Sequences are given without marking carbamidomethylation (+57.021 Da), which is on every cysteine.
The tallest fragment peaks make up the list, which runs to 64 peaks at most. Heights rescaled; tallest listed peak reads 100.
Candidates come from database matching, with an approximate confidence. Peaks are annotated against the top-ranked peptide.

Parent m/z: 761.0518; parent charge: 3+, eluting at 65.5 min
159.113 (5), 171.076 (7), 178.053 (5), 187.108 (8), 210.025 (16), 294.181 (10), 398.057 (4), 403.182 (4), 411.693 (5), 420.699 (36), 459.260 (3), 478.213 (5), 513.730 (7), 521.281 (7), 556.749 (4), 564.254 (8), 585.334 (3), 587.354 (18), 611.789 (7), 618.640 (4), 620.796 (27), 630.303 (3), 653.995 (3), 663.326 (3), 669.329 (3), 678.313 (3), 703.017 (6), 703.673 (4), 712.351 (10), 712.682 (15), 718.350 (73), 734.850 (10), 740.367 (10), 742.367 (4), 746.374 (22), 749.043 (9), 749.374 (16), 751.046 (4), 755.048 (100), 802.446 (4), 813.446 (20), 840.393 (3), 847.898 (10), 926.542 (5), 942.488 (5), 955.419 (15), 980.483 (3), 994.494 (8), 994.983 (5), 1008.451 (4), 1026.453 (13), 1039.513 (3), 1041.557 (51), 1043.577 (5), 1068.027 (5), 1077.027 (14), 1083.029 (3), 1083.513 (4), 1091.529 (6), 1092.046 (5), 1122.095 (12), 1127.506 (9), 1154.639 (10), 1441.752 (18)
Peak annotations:
  159.113 a2+
  187.108 b2+
  294.181 y2+
  478.213 y8++
  513.730 y9++
  521.281 b9++
  564.254 y10++
  585.334 b5+
  587.354 y5+
  611.789 y11-H2O++
  620.796 y11++
  678.313 y12++
  734.850 y13++
  755.048 p-H2O+++
  802.446 y7+
  813.446 b7+
  840.393 y15-NH3++
  847.898 b15++
  955.419 y8+
  1008.451 y9-H2O+
  1026.453 y9+
  1039.513 y18-NH3++
  1041.557 b9+
  1068.027 b19++
  1083.029 y19-NH3++
  1091.529 y19++
  1127.506 y10+
  1154.639 b10+
Assignment: VSLERLDLDLTADSQPPVFK with a calcium ion in place of two protons (+37.947 Da) (unlocalised) (high)
Protein: Transcription intermediary factor 1-beta (TRIM28, Q13263)
Position in protein: 488-507

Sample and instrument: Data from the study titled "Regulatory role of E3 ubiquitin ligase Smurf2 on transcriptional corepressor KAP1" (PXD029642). Derived from Homo sapiens. Recorded for this sample: strain: HEK293T; material: cells; genotype: FLAG-KAP1 overexpression. Proteolysis was carried out with trypsin. Measured on Q Exactive (HCD).